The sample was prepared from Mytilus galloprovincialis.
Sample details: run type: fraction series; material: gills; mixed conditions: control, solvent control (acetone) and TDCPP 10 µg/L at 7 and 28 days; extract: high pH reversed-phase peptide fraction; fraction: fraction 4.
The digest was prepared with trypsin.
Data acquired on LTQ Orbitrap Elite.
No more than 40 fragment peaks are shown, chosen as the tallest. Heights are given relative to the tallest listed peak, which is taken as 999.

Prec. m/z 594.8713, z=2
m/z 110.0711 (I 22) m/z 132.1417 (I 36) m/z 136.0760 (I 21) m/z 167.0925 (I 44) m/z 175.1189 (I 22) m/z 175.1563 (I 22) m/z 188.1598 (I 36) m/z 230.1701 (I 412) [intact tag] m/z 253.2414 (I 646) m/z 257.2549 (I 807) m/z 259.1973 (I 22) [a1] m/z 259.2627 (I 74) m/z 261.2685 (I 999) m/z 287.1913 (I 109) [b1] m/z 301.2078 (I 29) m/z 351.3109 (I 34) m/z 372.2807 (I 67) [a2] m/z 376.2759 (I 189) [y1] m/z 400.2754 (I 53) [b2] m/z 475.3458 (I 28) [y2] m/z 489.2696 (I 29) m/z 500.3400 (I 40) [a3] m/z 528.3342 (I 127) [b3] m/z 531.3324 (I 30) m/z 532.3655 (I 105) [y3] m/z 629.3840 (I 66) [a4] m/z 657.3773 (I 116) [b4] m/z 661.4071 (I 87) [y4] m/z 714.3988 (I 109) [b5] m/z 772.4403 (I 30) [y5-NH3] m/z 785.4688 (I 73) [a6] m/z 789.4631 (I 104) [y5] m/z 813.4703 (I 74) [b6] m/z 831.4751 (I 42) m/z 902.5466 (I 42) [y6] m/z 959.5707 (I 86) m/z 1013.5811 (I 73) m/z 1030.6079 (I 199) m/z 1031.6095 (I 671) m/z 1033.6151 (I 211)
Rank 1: [TMT6plex]-GLQEGVK[TMT6plex], probability 99%
Mods: a TMT 6/10/11-plex tag on the N-terminus and a TMT 6/10/11-plex tag on K7
Elemental formula: C47[13C]8H95N11[15N]2O15
Precursor error: +0.1 ppm
Intensity explained: 31%
Bonds covered: 6 of 6
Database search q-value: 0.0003
Measured neutral mass: 1187.728 Da